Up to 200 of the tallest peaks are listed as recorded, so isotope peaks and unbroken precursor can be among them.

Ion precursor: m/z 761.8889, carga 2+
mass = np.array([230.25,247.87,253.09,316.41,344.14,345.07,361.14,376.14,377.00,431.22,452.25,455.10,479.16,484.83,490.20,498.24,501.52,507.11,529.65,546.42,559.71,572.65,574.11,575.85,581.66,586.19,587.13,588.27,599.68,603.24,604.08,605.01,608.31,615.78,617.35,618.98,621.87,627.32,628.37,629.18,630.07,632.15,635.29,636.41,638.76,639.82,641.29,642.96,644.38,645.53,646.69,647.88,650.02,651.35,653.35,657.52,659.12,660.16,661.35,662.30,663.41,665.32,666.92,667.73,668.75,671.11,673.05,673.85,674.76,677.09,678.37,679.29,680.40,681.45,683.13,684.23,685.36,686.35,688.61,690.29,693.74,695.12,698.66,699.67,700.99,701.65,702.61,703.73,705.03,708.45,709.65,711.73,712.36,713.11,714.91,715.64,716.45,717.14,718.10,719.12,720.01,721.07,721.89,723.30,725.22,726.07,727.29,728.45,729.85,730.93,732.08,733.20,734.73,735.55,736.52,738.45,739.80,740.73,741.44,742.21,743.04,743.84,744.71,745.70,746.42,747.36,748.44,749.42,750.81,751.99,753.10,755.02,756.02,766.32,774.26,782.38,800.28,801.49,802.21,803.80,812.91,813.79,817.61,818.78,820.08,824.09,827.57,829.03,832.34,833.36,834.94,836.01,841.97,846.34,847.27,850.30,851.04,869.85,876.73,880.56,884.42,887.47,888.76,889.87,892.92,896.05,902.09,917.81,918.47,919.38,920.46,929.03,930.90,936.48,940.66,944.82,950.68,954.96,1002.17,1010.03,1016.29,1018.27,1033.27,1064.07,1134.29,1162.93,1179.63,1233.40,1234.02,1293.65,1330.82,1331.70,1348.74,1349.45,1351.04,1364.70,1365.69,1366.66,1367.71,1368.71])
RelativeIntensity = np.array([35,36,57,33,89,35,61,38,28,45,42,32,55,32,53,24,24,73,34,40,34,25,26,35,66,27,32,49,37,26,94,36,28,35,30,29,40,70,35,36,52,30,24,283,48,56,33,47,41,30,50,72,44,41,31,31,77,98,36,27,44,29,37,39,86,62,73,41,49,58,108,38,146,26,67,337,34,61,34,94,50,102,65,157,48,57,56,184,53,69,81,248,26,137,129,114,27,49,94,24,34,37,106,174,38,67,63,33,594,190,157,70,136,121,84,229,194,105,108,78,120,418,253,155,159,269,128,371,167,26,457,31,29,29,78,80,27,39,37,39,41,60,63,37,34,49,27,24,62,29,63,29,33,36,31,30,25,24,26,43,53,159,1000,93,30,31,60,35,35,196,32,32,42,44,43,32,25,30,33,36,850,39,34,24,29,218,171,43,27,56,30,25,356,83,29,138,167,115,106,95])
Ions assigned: 344.14 (b1+ or y3-NH3+), 361.14 (y3+), 604.08 (y5+), 605.01 (y5+ isotope), 636.41 (b3+), 749.42 (b4+), 753.10 (precursor-H2O++), 887.47 (y7+), 919.38 (b5+), 920.46 (b5+ isotope), 1016.29 (y8+), 1179.63 (y9+), 1348.74 (b9+)
First choice: (tmt)-NYEIK(ac)NEADR, probability 99%
Calculated monoisotopic mass: 1521.7626 Da
Bonds covered: 7 of 9
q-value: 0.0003
Source protein: Actin-related protein 2/3 complex subunit 3 (ARPC3, O15145)
Taxon: Homo sapiens
Residues the ladder does not order: N6-E7, A8-D9

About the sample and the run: In terms of species, the sample is from Homo sapiens. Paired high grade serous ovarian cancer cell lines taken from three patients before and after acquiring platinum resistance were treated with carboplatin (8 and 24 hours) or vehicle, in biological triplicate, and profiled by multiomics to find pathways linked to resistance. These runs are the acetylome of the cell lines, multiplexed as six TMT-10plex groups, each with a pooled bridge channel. Digested with trypsin. Spectra were acquired by CID fragmentation; the instrument was Orbitrap Fusion. Fragment m/z values are accurate only to about 0.5.